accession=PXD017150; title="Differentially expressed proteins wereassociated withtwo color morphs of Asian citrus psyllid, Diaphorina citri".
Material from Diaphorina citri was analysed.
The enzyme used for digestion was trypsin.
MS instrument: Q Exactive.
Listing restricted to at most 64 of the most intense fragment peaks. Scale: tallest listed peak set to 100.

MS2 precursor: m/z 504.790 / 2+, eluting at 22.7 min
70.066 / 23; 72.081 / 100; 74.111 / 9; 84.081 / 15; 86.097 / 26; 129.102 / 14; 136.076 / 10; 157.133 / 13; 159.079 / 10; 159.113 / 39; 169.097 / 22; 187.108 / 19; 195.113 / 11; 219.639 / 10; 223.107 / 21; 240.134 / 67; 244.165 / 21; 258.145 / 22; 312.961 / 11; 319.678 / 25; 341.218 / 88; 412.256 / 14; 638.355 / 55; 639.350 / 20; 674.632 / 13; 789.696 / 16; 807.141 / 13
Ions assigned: [(244.165, "y2 +PK"), (341.218, "y3 +P"), (412.256, "y4 +A"), (638.355, "y6 +PE"), (319.678, "y6^2"), (187.108, "b2 +VS"), (258.145, "b3 +A"), (129.102, "y1-18"), (169.097, "b2-18"), (240.134, "b3-18"), (159.113, "a2"), (195.113, "internal-PP"), (70.066, "imm(P)"), (72.081, "imm(V)"), (84.081, "imm(K-17)"), (86.097, "imm(L/I)")]
Possible peptides: {"VSALPEAPPK": "99%"}
Chemical formula: C46H77N11O14 | Matched intensity: 79% | Bond coverage: 6 of 9 | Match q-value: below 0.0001 | Protein match: ATP synthase subunit d, mitochondrial (LOC103510015, Q0PXU6) | Precursor neutral mass: 1007.565 Da | Order not shown by the fragments: V1-S2, P5-E6, P9-K10